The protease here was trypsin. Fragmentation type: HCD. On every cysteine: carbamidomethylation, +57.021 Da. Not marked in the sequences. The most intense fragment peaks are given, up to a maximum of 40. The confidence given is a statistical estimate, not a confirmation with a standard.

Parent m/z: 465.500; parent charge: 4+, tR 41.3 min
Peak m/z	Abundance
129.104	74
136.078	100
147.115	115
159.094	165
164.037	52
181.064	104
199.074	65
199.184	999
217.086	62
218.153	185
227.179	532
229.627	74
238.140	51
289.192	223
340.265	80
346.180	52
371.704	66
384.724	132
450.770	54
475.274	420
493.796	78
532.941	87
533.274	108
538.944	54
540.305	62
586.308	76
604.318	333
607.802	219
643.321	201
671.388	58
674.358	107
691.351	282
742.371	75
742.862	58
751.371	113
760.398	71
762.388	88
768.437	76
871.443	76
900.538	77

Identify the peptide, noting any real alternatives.
LIILEHYSQASEWAAK
How sure: almost certain
Alternative assignments: n/a

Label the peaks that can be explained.
129.10  y1-H2O
136.08  imm Y
147.12  y1
159.09  imm W
199.07  int. SE-H2O
199.18  a2
217.09  int. SE
218.15  y2
227.18  b2
229.63  y4-NH3²⁺
238.14  y4²⁺
289.19  y3
340.27  b3
346.18  y6²⁺
475.27  y4
540.31  b9-H2O²⁺
586.31  y5-H2O
604.32  y5
691.35  y6
751.37  y13-H2O²⁺
762.39  y7

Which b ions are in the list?
b2 and b3.

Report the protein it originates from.
Glucosamine-6-phosphate deaminase 1 (GNPDA1, P46926), residues 3 to 18.